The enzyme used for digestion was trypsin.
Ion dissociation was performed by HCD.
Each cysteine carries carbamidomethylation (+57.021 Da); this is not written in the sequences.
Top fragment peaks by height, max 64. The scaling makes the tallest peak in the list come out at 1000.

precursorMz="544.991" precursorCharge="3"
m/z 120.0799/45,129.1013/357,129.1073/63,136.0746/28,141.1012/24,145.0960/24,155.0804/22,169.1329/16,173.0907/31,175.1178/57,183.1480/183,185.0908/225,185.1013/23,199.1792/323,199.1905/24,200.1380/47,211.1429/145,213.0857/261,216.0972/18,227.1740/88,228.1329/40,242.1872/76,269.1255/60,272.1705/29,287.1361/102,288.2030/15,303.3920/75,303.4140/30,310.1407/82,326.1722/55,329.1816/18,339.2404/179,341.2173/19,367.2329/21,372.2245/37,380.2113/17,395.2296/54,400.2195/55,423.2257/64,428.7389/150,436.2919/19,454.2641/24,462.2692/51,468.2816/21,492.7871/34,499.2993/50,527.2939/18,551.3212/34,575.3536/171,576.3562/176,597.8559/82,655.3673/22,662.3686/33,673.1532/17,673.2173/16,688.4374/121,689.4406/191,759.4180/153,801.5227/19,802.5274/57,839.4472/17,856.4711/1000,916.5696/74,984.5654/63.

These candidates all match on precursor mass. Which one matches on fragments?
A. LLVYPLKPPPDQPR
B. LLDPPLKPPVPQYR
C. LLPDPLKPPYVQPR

Candidate C. The b and y ions that match come to 3 for A, 10 for B and 13 for C.

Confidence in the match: 0.99
Matched peaks: 136.0746: immonium Y | 175.1178: y1 | 199.1792: a2 | 227.1740: b2 | 272.1705: y2 | 310.1407: internal-PDP | 326.1722: internal-LPD | 339.2404: internal-PLK | 380.2113: y6++ | 423.2257: internal-LPDP | 428.7389: y7++ | 436.2919: internal-PLKP | 454.2641: internal-DPLK | 492.7871: y8++ | 499.2993: y4 | 551.3212: internal-PDPLK | 597.8559: y10++ | 655.3673: y11++ | 662.3686: y5 | 759.4180: y6 | 839.4472: y7-NH3 | 856.4711: y7 | 984.5654: y8